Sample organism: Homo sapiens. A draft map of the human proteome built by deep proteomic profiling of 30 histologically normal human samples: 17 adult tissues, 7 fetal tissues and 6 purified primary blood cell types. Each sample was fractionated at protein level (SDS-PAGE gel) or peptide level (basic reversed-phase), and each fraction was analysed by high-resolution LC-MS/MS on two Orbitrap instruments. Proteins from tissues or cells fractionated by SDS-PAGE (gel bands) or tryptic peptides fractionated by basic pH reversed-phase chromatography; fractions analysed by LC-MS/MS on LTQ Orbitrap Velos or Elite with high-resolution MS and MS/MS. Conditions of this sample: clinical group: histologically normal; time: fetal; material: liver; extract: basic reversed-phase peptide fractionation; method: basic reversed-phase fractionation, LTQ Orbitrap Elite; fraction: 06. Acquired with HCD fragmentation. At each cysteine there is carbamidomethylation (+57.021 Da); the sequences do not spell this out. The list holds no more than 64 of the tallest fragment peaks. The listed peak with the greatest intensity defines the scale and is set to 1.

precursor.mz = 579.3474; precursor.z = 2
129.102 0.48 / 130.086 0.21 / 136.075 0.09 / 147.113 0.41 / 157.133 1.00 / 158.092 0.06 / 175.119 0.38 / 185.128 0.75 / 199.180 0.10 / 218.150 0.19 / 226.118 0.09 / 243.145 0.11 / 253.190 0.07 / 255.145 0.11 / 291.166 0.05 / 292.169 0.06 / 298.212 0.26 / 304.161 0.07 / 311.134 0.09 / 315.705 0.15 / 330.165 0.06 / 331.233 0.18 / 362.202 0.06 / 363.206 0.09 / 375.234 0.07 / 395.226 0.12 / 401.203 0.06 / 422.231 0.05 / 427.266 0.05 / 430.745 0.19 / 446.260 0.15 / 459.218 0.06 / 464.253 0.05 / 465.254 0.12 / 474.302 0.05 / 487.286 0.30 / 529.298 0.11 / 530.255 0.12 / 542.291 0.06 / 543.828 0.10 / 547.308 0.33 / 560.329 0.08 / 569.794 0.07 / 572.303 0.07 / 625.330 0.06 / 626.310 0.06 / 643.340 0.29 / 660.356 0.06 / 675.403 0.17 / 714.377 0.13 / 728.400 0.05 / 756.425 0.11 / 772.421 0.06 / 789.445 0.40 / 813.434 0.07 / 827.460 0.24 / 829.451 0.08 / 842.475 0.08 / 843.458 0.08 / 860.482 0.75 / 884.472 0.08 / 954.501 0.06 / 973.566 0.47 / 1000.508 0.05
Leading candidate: ALLANKTDLAK
Conf.: high, 99%
Modifications: none
Calculated mass: 1156.6816 Da
Error: -1.1 ppm
Explained intensity: 69%
Backbone bonds with an ion: 10 of 10
Species: Homo sapiens
Peak labels: 157.133 a_2, 860.482 y_8, 185.128 b_2, 129.102 y_1-18, 973.566 y_9, 147.113 y_1, 789.445 y_7, 547.308 y_5, 487.286 y_9(2+), 298.212 b_3, 827.460 b_8, 130.086 y_1-17, 218.150 y_2, 430.745 y_8(2+), 331.233 y_3, 675.403 y_6, 446.260 y_4, 395.226 y_7(2+), 529.298 y_5-18, 243.145 int. NK, 543.828 y_10(2+), 843.458 y_8-17, 842.475 y_8-18, 401.203 int. TDLA, 330.165 int. TDL, 772.421 y_7-17, 459.218 int. NKTD, 427.266 int. LANK, 422.231 y_8-17(2+)